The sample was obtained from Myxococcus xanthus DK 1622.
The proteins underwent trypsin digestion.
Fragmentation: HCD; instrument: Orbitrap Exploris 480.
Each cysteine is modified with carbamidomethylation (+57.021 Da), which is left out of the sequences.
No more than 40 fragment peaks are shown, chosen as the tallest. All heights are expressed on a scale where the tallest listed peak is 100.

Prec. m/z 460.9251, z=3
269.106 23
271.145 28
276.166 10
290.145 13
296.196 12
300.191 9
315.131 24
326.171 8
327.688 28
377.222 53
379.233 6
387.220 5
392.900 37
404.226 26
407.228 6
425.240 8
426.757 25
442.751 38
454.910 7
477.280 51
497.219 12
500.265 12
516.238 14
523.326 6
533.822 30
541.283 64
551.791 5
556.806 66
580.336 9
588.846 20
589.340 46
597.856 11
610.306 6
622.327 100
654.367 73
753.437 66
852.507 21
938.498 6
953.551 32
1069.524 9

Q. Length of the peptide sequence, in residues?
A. 12 residues long.

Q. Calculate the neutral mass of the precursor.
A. The value is 1379.753 Da, the product of (m/z − 1.00728) and 3.

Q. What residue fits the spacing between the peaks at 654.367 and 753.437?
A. The two peaks differ by 99.070; this matches valine (V), residue mass 99.068.

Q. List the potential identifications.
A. GEQLTVVLHQTR
Reliability: 99%

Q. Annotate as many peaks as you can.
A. 276.166 [y2] | 404.226 [y3] | 541.283 [y4] | 271.145 [y4(2+)] | 654.367 [y5] | 327.688 [y5(2+)] | 753.437 [y6] | 377.222 [y6(2+)] | 852.507 [y7] | 426.757 [y7(2+)] | 953.551 [y8] | 477.280 [y8(2+)] | 533.822 [y9(2+)] | 597.856 [y10(2+)] | 315.131 [b3] | 588.846 [y10-H2O(2+)] | 589.340 [y10-NH3(2+)] | 300.191 [internal-TVV]

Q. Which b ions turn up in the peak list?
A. b3.

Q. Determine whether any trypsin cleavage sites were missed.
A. None were missed.

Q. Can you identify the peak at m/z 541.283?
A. m/z 541.283 is identified as y4, representing the last 4 residues (HQTR), charge 1+.